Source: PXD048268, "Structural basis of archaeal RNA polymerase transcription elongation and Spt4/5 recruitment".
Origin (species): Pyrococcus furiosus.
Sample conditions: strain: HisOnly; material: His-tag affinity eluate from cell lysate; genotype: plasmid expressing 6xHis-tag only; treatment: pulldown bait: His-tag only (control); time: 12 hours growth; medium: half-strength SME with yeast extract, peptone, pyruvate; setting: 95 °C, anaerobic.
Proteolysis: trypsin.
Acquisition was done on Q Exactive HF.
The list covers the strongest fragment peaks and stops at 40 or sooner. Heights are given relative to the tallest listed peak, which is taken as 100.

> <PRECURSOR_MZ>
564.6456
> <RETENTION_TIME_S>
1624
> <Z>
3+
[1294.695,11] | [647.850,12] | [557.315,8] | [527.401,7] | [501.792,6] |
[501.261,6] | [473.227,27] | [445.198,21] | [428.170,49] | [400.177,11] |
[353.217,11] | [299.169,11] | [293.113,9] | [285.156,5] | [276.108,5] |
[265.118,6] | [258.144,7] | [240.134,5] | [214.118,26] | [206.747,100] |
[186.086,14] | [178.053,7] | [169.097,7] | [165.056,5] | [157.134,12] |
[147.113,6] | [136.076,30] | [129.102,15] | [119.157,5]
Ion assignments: y1 (147.113); y8²⁺ (501.792); y10 (1294.695); y10²⁺ (647.850); b2 (214.118); b3 (285.156); y1-H2O (129.102); y2-H2O (258.144); y9-H2O²⁺ (557.315); imm Y (136.076)
Proposed peptides:
* VNAIYEIKDEKLEK: 90%
Elemental formula: C76H126N18O25
Calculated mass: 1690.9142 Da
Share of listed intensity explained: 28%
Bonds covered: 5 of 13
Taxon: Pyrococcus furiosus
Observed mass: 1690.915 Da
Residues the ladder does not order: V1-N2, Y5-E6, I7-E13